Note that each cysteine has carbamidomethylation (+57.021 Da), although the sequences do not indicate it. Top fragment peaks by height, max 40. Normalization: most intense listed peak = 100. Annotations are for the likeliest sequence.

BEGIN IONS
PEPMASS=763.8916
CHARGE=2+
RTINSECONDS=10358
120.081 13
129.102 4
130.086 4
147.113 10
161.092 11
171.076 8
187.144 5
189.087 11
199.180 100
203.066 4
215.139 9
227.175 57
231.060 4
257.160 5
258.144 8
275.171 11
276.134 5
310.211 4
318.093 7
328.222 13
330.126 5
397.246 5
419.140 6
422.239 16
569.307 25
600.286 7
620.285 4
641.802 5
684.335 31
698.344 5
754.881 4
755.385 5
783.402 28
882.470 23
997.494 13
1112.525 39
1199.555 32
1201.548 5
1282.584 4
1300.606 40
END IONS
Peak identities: 147.113 y(1) +K, 275.171 y(2) +Q, 422.239 y(3) +F, 569.307 y(4) +F, 684.335 y(5) +D, 783.402 y(6) +V, 882.470 y(7) +V, 997.494 y(8) +D, 1112.525 y(9) +N(+0.98), 1199.555 y(10) +S, 600.286 y(10) 2+, 1300.606 y(11) +T, 227.175 b(2) +LL, 328.222 b(3) +T, 129.102 y(1)-H2O, 130.086 y(1)-NH3, 257.160 y(2)-H2O, 258.144 y(2)-NH3, 1282.584 y(11)-H2O, 641.802 y(11)-H2O 2+, 698.344 y(12)-H2O 2+, 310.211 b(3)-H2O, 397.246 b(4)-H2O, 199.180 a(2), 754.881 p-H2O 2+, 161.092 internal TS-CO, 171.076 internal TS-H2O, 187.144 internal LT-CO, 189.087 internal TS, 203.066 internal SN(+0.98), 215.139 internal LT, 231.060 internal N(+0.98)D, 276.134 internal FQ, 318.093 internal SN(+0.98)D, 330.126 internal N(+0.98)DV, 419.140 internal TSN(+0.98)D, 120.081 imm(F), 755.385 p-H2O 2+ M+1
Top candidate: LLTSN(+0.98)DVVDFFQK
Probability: 0.99
Theoretical neutral mass: 1525.7664 Da; Mass error: +1.5 ppm; Source protein: Kynurenine 3-monooxygenase (KMO, O15229); Residues: 247-259

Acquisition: The sample was obtained from Homo sapiens. Conditions of this sample: method: Q Exactive, LC-MS/MS. Cleavage enzyme: trypsin. Note that fragmentation was by HCD.